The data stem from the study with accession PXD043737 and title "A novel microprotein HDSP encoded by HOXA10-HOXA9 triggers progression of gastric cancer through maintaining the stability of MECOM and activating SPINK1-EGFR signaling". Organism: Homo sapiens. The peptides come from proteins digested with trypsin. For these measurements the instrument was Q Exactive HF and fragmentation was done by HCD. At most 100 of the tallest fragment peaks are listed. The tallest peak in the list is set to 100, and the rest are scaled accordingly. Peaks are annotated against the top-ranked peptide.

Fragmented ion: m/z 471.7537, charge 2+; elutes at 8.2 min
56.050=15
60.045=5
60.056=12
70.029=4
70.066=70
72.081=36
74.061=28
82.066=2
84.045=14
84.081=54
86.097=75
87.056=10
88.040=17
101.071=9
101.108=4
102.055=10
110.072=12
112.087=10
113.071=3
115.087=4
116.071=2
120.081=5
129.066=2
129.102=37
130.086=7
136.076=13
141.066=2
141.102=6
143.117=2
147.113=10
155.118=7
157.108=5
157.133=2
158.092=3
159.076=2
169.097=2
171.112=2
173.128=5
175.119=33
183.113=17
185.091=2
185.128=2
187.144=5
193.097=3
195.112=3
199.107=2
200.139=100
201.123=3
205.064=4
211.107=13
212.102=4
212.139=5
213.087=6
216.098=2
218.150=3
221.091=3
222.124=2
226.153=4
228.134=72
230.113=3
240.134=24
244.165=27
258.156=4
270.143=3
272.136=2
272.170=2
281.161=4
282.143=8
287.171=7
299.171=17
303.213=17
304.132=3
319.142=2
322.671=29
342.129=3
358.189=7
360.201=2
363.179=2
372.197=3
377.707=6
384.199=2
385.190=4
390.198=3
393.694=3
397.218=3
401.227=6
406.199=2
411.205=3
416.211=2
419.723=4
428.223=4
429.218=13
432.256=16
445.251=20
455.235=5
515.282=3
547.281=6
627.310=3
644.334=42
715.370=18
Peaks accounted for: P immonium (70.066), E-H2O immonium (84.045), K-NH3 immonium (84.081), L/I immonium (86.097), a1+ (87.056), D immonium (88.040), K immonium (101.108), E immonium (102.055), R-NH3 immonium (112.087), internal AP-CO (141.102), y1-H2O+ (157.108), internal LA-CO (157.133), y1-NH3+ (158.092), internal AP (169.097), y1+ (175.119), internal PD-CO (185.091), internal LA (185.128), a2+ (200.139), b2-NH3+ (211.107), internal PD (213.087), b2+ (228.134), b3-H2O+ (281.161), b3-NH3+ (282.143), b3+ (299.171), y2+ (303.213), y5++ (322.671), internal PDE (342.129), y6++ (358.189), y3+ (432.256), y4+ (547.281), y5-NH3+ (627.310), y5+ (644.334), y6+ (715.370)
Sequence: NLAPDEKR
Confidence: secure
Modifications: none; Molecular formula: C39H67N13O14; Mass error: -0.2 ppm; Bond coverage: 6 of 7; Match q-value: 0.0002; Taxon: Homo sapiens; Precursor neutral mass: 941.493 Da; Residues the ladder does not order: N1-L2